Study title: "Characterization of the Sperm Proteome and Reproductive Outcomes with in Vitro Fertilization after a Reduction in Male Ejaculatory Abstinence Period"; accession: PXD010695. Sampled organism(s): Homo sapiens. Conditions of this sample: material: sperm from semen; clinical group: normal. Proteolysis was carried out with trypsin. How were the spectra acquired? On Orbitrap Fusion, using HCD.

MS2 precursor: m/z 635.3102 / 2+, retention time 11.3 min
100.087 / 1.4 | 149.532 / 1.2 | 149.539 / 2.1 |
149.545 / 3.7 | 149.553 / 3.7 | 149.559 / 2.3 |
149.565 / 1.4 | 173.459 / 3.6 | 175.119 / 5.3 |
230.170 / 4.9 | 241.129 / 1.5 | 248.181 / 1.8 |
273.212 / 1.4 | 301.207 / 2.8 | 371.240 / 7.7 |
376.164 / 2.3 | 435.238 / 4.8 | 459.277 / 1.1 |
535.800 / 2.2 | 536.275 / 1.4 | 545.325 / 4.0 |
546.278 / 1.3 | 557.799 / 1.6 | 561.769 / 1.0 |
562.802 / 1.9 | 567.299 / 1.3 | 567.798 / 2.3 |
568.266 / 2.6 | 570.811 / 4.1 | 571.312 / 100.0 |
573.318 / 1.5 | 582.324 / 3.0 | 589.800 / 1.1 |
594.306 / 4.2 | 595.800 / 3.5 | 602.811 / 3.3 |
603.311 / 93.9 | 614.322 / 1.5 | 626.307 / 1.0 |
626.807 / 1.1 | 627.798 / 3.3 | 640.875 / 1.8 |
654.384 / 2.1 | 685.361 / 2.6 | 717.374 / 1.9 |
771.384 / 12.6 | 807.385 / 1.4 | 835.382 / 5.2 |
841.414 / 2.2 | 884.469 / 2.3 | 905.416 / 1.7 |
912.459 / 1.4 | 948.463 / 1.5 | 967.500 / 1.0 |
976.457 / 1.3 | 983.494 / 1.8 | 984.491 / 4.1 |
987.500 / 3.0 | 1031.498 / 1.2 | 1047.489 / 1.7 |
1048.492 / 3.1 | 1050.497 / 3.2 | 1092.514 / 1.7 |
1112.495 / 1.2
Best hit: (+229.16)-ASANM(+15.99)DLM(+15.99)R - probable
Mods: a TMT 6/10/11-plex tag on the N-terminus, oxidation on M5 and oxidation on M8
Elemental formula: C47[13C]4H89N14[15N]O18S2
Matched intensity: 44%
Bonds covered: 6 of 8
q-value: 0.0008
Protein's organism: Homo sapiens
Observed mass: 1268.606 Da
Peak annotations: 175.12: y1 | 230.17: intact tag | 273.21: a1 | 301.21: b1 | 371.24: y3-CH4SO | 435.24: y3 | 459.28: b3 | 545.33: a4 | 573.32: b4 | 603.31: prec-CH4SO++ | 626.31: prec-H2O++ | 626.81: prec-H2O++ 13C | 771.38: b6-CH4SO | 807.39: a6 | 835.38: b6 | 884.47: b7-CH4SO | 905.42: y8-CH4SO | 948.46: b7 | 1031.50: b8-CH4SO